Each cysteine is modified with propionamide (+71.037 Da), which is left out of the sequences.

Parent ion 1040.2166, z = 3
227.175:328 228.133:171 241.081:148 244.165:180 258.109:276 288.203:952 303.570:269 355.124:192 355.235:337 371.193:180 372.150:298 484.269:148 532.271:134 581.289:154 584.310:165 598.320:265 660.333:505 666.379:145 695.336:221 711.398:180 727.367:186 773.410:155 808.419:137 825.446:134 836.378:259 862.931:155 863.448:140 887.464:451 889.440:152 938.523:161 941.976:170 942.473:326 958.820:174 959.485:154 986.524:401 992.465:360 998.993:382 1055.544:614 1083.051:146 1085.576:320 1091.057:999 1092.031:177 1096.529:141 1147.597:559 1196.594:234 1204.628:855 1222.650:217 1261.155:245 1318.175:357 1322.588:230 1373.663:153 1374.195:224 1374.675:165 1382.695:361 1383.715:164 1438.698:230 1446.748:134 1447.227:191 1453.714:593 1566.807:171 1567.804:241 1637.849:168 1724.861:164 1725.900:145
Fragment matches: 227.175 b(2); 228.133 internal NL; 258.109 internal QE; 288.203 y(2); 355.235 b(3); 371.193 internal IQE; 372.150 internal QEN; 484.269 b(4); 532.271 y(4); 581.289 b(5)-NH3; 598.320 b(5); 660.333 y(6); 711.398 b(6); 727.367 y(13) 2+; 773.410 y(7); 808.419 b(7)-NH3; 825.446 b(7); 862.931 y(16) 2+; 887.464 y(8); 889.440 y(17)-H2O 2+; 938.523 b(8); 941.976 y(18) 2+; 942.473 y(18) 2+ iso1; 986.524 y(9); 998.993 y(19) 2+; 1055.544 y(20) 2+; 1085.576 y(10); 1091.057 y(21) 2+; 1147.597 y(22) 2+; 1204.628 y(23) 2+; 1222.650 y(11); 1261.155 y(24) 2+; 1318.175 y(25) 2+; 1374.195 y(26)-NH3 2+; 1382.695 y(26) 2+; 1446.748 y(27) 2+; 1453.714 y(13); 1566.807 y(14); 1567.804 y(14) iso1; 1637.849 y(15); 1724.861 y(16)
What it could be:
  IIQENLNLALNSASAIGCHVVNIGAEDLR | near certain, 99%
PTMs: only the fixed ones
Elemental formula: C133H224N40O44S
Share of listed intensity explained: 75%
Bond coverage: 22 of 28
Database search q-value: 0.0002
Protein match: Plastin-3 (PLS3, A7E3Q8)
Residues: 192-220
Residues the ladder does not order: S12-A13, G17-C18, G24-A25, E26-D27, L28-R29

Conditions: Organism of origin: Bos taurus. Sample details: strain: German Holstein; material: kidney cortex and medulla; medium: total mixed ration, 15% crude protein. Protease: trypsin. The measurements were made on Q Exactive HF.